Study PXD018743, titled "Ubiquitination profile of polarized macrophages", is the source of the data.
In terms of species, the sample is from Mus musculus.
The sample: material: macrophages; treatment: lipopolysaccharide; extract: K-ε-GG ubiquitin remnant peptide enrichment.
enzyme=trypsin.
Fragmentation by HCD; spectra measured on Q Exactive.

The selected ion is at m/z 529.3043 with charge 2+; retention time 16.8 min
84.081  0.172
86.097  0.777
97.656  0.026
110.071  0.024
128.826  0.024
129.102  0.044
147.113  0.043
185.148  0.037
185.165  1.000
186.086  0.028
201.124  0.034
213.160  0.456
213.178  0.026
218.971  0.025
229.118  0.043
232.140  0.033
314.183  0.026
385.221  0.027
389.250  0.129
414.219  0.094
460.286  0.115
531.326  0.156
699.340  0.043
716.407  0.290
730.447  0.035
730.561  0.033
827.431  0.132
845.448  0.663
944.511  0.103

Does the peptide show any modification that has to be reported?
Yes, it is modified: a diglycine remnant of ubiquitin on K8.

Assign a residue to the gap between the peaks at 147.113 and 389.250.
The gap amounts to 242.137; the matching residue is lysine (K) with a diglycine remnant of ubiquitin at residue mass 242.138.

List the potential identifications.
1) IVEGQAAK(gg)K	99%

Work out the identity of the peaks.
147.113 y1 +K, 389.250 y2 +K(gg), 460.286 y3 +A, 531.326 y4 +A, 716.407 y6 +GQ, 845.448 y7 +E, 944.511 y8 +V, 213.160 b2 +IV, 129.102 y1-H2O, 827.431 y7-H2O, 414.219 y7-H2O 2+, 185.165 a2, 186.086 internal GQ, 201.124 internal VE-CO, 229.118 internal VE, 314.183 internal AK(gg), 385.221 internal AAK(gg), 84.081 Imm-K-NH3, 86.097 Imm-L/I

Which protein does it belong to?
tRNA-splicing endonuclease subunit Sen34 (Tsen34, Q8BMZ5), residues 116 to 124.